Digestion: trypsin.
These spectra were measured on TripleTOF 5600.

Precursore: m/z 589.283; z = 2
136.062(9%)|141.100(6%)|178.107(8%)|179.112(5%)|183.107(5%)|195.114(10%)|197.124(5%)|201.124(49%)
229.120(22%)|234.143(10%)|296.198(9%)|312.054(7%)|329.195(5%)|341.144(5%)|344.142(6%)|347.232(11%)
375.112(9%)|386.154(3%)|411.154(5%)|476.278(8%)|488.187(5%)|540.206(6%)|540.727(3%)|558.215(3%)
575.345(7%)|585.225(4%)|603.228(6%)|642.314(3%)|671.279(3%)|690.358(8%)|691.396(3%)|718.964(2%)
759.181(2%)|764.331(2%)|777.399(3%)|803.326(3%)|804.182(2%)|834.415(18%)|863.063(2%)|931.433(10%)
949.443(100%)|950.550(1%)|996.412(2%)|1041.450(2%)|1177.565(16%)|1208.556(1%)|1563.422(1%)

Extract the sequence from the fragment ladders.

Precursor m/z 589.283 at 2+ works out to 1176.551 Da neutral mass.

Take water plus a proton (19.018) as the start and read the y series from the C-terminus:
y2 234.143: +215.125 = a gap that could be K + S
y3 347.232: +113.089 = L/I
y4 476.278: +129.046 = E
y5 575.345: +99.067 = V
y6 690.358: +115.013 = D
y7 777.399: +87.041 = S
y8 834.415: +57.016 = G
y9 949.443: +115.028 = D
Interval from the last y ion to the full peptide (MH+): 228.12 = a gap that could be D + L/I, or E + V

Stepping through the b ions from the N-terminus, beginning from a proton (1.007):
b2 229.120: +228.113 = a gap that could be D + L/I, or E + V, or M + P
b3 344.142: +115.022 = D
b ion 603.228: +259.086 = a gap that could be C(+57.02) + V, or M + Q

Result: [228.113 Da]DGSDVEL[215.125 Da], incomplete where a mass is shown. Each L may be isoleucine.

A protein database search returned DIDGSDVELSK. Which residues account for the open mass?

228.113 = DI (calculated 228.111)
215.125 = SK (calculated 215.127)
Peptide mass: 1176.551 Da (calculated).

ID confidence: confident
Matched peaks: 201.124 [a(2)+] | 229.120 [b(2)+] | 234.143 [y(2)+] | 344.142 [b(3)+] | 347.232 [y(3)+] | 476.278 [y(4)+] | 575.345 [y(5)+] | 585.225 [b(6)-H2O+] | 603.228 [b(6)+] | 690.358 [y(6)+] | 777.399 [y(7)+] | 834.415 [y(8)+] | 931.433 [y(9)-H2O+] | 949.443 [y(9)+] | 1177.565 [parent+]